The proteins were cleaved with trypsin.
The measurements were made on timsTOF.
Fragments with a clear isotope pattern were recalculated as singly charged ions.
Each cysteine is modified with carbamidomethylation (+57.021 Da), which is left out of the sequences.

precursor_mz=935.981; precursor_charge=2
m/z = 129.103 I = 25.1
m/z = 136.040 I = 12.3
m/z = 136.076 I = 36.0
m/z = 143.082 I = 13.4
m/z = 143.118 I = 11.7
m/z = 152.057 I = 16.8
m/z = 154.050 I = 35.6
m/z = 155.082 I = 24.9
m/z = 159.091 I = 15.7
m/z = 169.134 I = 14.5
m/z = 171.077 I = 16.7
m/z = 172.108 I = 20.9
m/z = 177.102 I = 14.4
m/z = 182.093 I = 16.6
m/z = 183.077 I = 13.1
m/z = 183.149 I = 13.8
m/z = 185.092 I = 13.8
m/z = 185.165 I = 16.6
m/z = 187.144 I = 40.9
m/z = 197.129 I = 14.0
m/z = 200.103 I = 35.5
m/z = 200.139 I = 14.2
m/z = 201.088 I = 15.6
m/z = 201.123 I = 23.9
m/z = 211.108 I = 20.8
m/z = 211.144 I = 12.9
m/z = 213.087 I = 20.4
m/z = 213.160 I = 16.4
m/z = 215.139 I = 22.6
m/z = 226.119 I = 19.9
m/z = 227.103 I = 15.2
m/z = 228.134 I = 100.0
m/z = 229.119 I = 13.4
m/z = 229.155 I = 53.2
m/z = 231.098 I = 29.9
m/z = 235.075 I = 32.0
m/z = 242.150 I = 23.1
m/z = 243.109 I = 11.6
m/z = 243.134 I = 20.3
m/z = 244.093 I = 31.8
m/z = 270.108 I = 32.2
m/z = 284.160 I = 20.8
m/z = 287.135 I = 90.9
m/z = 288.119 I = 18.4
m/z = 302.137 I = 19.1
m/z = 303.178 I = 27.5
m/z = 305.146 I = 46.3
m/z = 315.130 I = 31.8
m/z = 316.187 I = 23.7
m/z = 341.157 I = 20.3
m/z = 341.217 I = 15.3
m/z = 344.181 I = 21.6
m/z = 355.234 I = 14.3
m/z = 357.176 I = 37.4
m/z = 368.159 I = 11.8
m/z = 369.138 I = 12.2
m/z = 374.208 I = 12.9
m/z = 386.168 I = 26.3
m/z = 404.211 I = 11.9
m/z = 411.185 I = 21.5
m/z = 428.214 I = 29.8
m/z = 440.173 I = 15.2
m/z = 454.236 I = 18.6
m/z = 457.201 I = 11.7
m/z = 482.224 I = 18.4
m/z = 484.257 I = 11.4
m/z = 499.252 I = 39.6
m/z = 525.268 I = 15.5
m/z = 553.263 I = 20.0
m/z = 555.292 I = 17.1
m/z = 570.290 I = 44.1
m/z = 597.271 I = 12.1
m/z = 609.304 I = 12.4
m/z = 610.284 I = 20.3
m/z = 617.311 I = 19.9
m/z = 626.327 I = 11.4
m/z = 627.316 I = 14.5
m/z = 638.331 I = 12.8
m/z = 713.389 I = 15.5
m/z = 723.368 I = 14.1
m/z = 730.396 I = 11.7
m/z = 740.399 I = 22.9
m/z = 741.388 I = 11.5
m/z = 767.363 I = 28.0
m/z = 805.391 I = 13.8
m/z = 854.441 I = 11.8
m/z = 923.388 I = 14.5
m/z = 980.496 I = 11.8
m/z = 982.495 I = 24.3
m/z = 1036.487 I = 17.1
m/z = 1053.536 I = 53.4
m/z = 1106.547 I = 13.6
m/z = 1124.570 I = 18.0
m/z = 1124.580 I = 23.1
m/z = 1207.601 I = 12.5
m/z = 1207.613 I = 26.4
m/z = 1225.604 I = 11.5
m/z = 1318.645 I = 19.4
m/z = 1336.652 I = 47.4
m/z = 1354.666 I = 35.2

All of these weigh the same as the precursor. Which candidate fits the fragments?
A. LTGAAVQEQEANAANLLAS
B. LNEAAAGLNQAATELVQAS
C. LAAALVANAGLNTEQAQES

Final answer: B, LNEAAAGLNQAATELVQAS.

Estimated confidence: confident, 99%
Assignments: 305.15 y_3, 404.21 y_4, 228.13 b_2, 357.18 b_3, 428.21 b_4, 499.25 b_5, 570.29 b_6, 627.32 b_7, 740.40 b_8, 854.44 b_9, 982.50 b_10, 1053.54 b_11, 1124.57 b_12, 1225.60 b_13, 1354.67 b_14, 287.14 y_3-H2O, 288.12 y_3-NH3, 211.11 b_2-NH3, 411.19 b_4-NH3, 482.22 b_5-NH3, 553.26 b_6-NH3, 609.30 b_7-H2O, 610.28 b_7-NH3, 723.37 b_8-NH3, 1106.55 b_12-H2O, 1207.60 b_13-H2O, 1336.65 b_14-H2O, 200.14 a_2, 200.10 internal AAG, 242.15 internal AGL, 302.14 internal ATE, 315.13 internal NEA, 341.22 internal LVQ, 344.18 internal TEL, 386.17 internal NEAA